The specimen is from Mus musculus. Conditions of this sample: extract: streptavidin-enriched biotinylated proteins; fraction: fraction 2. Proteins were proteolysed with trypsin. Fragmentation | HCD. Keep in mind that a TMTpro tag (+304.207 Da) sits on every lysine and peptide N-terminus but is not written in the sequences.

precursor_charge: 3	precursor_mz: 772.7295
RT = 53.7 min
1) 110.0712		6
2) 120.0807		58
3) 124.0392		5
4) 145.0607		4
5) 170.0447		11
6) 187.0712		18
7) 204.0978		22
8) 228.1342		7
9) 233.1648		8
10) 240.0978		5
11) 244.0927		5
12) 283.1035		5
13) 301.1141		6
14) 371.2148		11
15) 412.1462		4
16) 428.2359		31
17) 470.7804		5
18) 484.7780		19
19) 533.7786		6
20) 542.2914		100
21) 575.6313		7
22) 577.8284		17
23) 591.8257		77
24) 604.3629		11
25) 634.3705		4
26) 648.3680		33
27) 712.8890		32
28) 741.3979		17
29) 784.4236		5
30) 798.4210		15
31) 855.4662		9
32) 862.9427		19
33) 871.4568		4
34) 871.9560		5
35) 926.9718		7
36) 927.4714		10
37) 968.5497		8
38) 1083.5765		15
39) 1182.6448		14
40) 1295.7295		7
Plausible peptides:
1. LGEHNIDVLEGNEQFINA (confidence 99%)
Elemental formula: C95[13C]7H159N25[15N]2O34; Monoisotopic mass: 2315.1718 Da; Share of listed intensity explained: 87%
Annotation: 110.0712 is Imm-H, 120.0807 is Imm-F, 187.0712 is y2-NH3, 204.0978 is y2, 228.1342 is int NI, 244.0927 is int NE, 283.1035 is int EGN-H2O, 301.1141 is int EGN, 371.2148 is b4 2+, 428.2359 is b5 2+, 484.7780 is b6 2+, 533.7786 is b7-NH3 2+, 542.2914 is b7 2+, 591.8257 is b8 2+, 604.3629 is b3, 648.3680 is b9 2+, 712.8890 is b10 2+, 741.3979 is b11 2+, 798.4210 is b12 2+, 855.4662 is b5, 862.9427 is b13 2+, 926.9718 is b14 2+, 927.4714 is b14 2+ M+1, 968.5497 is b6, 1083.5765 is b7, 1182.6448 is b8, 1295.7295 is b9